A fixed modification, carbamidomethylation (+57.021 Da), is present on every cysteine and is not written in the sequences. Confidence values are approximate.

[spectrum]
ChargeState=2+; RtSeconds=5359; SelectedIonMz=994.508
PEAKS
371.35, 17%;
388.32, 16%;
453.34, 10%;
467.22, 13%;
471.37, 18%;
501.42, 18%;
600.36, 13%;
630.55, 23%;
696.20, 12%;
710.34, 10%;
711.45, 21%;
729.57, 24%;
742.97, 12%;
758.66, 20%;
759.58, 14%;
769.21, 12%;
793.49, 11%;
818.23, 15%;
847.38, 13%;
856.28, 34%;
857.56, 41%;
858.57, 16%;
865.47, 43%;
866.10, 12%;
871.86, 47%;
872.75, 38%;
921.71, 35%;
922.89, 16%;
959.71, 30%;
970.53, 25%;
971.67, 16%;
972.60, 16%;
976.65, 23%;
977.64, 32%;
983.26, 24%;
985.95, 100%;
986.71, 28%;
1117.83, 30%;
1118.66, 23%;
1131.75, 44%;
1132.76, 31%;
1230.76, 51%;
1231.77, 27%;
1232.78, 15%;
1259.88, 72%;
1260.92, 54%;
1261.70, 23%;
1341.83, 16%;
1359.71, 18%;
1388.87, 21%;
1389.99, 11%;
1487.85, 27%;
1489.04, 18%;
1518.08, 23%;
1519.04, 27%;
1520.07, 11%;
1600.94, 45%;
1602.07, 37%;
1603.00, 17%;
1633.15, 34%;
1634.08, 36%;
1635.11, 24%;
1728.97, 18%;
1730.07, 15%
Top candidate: (+27.99)-AQKDEEKMEIQEIQLK [85%]
Elemental formula: C84H142N22O31S
Backbone bonds with an ion: 12 of 15
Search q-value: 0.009
Protein match: Tropomyosin alpha-1 chain (TPM1, P09493)
Location: 134-149
Taxon: Homo sapiens
Precursor neutral mass: 1987.001 Da
Order taken from the database: A1-K3, M8-E9
Fragment annotation: [(388.32, "y3"), (453.34, "b4-H2O"), (471.37, "b4"), (501.42, "y4"), (600.36, "b5"), (630.55, "y5"), (711.45, "b6-H2O"), (729.57, "b6"), (758.66, "y6"), (857.56, "b7"), (858.57, "b7 13C"), (871.86, "y7"), (921.71, "b15^2+"), (970.53, "b8-H2O"), (971.67, "b8-H2O 13C"), (985.95, "p-H2O^2+"), (1131.75, "y9"), (1132.76, "y9 13C"), (1230.76, "b10"), (1231.77, "b10 13C"), (1259.88, "y10"), (1260.92, "y10 13C"), (1341.83, "b11-NH3"), (1388.87, "y11"), (1389.99, "y11 13C"), (1487.85, "b12"), (1489.04, "b12 13C"), (1518.08, "y12"), (1600.94, "b13"), (1602.07, "b13 13C"), (1633.15, "y13"), (1634.08, "y13 13C"), (1728.97, "b14"), (1730.07, "b14 13C")]

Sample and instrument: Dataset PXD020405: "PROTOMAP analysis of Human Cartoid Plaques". The sample was taken from Homo sapiens. Proteins were cut into peptides with trypsin. Fragmented using CID. Fragment m/z values are accurate only to about 0.5.